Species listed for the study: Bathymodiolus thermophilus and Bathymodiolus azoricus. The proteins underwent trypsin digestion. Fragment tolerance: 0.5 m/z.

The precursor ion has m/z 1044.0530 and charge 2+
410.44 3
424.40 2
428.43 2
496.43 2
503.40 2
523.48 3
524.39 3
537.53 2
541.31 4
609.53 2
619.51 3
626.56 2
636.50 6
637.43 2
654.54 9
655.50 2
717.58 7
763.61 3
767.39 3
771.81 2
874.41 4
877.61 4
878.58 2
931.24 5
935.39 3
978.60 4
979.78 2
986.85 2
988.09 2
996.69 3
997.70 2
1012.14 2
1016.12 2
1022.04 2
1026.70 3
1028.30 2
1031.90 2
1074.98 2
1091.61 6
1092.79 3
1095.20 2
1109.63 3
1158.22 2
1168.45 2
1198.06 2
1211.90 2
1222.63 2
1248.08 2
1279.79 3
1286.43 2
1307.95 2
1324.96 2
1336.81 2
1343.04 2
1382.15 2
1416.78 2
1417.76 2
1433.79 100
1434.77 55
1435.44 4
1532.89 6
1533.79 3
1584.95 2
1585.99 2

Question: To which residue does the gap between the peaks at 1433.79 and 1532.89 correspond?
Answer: The interval measures 99.10 and matches valine (V), residue mass 99.07.

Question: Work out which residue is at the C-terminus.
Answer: That is arginine (R).

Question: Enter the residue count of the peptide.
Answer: The peptide has 19 residues.

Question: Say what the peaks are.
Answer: 503.40 -> y4, 763.61 -> y6 +ME, 877.61 -> y7 +N, 1222.63 -> y10 +MLT, 1279.79 -> y11 +G, 1433.79 -> y13 +PG, 717.58 -> y13++, 1532.89 -> y14 +V, 931.24 -> y17++ +LSQ, 654.54 -> b6, 996.69 -> b10, 1109.63 -> b11 +L, 1584.95 -> b15, 1416.78 -> y13-NH3, 636.50 -> b6-H2O, 655.50 -> b6 isotope, 878.58 -> y7 isotope, 997.70 -> b10 isotope, 1417.76 -> y13-NH3 isotope, 1434.77 -> y13 isotope, 1533.79 -> y14 isotope, 1585.99 -> b15 isotope

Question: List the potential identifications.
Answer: {"ILLSQVPGGMLTNMESQLR": 0.99}

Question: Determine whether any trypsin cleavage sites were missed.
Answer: None were missed.